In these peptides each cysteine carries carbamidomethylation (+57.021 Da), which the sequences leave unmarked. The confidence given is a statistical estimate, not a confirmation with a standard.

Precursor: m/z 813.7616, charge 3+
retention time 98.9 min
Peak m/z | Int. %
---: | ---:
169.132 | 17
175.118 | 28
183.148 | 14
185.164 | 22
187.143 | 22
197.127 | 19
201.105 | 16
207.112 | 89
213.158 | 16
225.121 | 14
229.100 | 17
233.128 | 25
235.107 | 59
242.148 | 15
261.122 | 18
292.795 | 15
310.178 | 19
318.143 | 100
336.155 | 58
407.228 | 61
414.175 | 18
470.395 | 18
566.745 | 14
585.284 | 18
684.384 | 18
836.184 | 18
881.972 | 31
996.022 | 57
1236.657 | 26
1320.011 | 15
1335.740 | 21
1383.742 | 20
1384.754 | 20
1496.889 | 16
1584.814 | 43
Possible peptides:
1. SFTLPMGQLEVGGLRVEFAPYK, probability 90%
Mods: none
Elemental formula: C113H175N27O31S
Precursor mass error: -1.6 ppm
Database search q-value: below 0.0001
Source protein: Uncharacterized protein (NITMOv2_1154, A0A0K2G9G9)
Protein positions: 206-227
Residues the ladder does not order: S1-F2, P5-M6, G7-E10, V11-A19, Y21-K22
Identified fragments: [(201.105, "internal PM-CO"), (207.112, "a2"), (229.100, "internal PM"), (233.128, "internal PY-CO"), (235.107, "b2"), (242.148, "internal QL"), (261.122, "internal PY"), (310.178, "y2"), (318.143, "b3-H2O"), (336.155, "b3"), (407.228, "y3"), (881.972, "y16^2"), (996.022, "y18^2"), (1335.740, "y12")]

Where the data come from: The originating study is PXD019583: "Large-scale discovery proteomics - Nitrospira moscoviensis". Derived from Nitrospira moscoviensis. Conditions of this sample: run type: fraction series; strain: M-1; genome: NZ_CP011801.1; material: cells; medium: NOB mineral salts medium with nitrite; setting: membrane bioreactor, steady state; extract: soluble protein fraction, high pH reversed-phase fractionated; fraction: high pH fraction 8. The proteins underwent trypsin digestion. The instrument in this experiment was Q Exactive.